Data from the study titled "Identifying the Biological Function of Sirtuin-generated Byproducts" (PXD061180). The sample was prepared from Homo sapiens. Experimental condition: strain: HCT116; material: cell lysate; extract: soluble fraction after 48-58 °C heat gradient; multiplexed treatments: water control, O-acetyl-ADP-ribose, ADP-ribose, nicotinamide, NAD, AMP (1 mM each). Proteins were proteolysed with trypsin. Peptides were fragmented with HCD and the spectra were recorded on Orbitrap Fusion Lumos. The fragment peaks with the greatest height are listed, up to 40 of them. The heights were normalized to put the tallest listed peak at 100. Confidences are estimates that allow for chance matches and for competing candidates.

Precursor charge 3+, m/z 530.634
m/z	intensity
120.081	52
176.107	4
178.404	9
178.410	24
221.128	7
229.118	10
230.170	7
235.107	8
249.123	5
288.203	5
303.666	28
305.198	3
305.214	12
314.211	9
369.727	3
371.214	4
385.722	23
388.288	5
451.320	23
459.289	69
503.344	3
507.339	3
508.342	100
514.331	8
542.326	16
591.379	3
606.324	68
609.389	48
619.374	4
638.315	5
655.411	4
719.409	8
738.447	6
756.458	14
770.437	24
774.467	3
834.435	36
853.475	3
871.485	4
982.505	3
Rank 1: [TMTpro]-PGM[Oxidation]LDFTGK[TMTpro]
Conf.: near certain
Modified residues: a TMTpro tag on the N-terminus, oxidation on M3 and a TMTpro tag on K9 | Molecular formula: C59[13C]14H118N12[15N]4O20S | Cleavages seen: 7 of 8 | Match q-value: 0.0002 | Protein: Acyl-CoA-binding protein (DBI, P07108) | Position in protein: 45-53 | Species: Homo sapiens | Observed mass: 1588.880 Da | Stretches of unproven order: P1-G2
Fragment ions:
120.081 → imm F
221.128 → int FT-CO
229.118 → int LD
249.123 → int FT
305.198 → y3^2
305.214 → cleaved tag
369.727 → y4-H2O^2
451.320 → y1
459.289 → b2
508.342 → y2
542.326 → b3-CH4SO
591.379 → y3-H2O
606.324 → b3
609.389 → y3
655.411 → b4-CH4SO
719.409 → b4
738.447 → y4-H2O
756.458 → y4
770.437 → b5-CH4SO
834.435 → b5
853.475 → y5-H2O
871.485 → y5